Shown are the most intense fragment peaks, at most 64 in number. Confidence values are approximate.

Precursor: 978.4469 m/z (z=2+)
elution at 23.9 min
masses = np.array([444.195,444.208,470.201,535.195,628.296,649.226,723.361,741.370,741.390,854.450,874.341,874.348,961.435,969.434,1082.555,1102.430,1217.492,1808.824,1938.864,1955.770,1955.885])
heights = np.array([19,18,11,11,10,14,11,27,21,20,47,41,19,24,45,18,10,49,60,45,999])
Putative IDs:
* AEKDPSILNNPQNEEEE | firm, 99%
Modifications: none | Monoisotopic mass: 1954.8756 Da | Precursor error: +1.9 ppm | Bonds covered: 8 of 16 | Organism: Caulobacter vibrioides | Observed mass: 1954.879 Da | Cleavage: one end was not made by the enzyme | Order not shown by the fragments: A1-D4, P5-S6, P11-Q12
Annotated peaks: 535.195 y4 | 649.226 y5 +N | 874.341 y7 +PQ | 1102.430 y9 +NN | 444.208 b4 | 628.296 b6 +PS | 741.370 b7 +I | 854.450 b8 +L | 1082.555 b10 +NN | 1808.824 b16 | 723.361 b7-H2O | 969.434 parent-H2O 2+ | 1955.885 parent

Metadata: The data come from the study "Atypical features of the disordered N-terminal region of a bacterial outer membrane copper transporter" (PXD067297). The sample was sourced from Caulobacter vibrioides NA1000. Experimental condition: strain: NA1000; medium: PYE. Digest: trypsin. Tandem mass spectra were obtained on timsTOF Pro.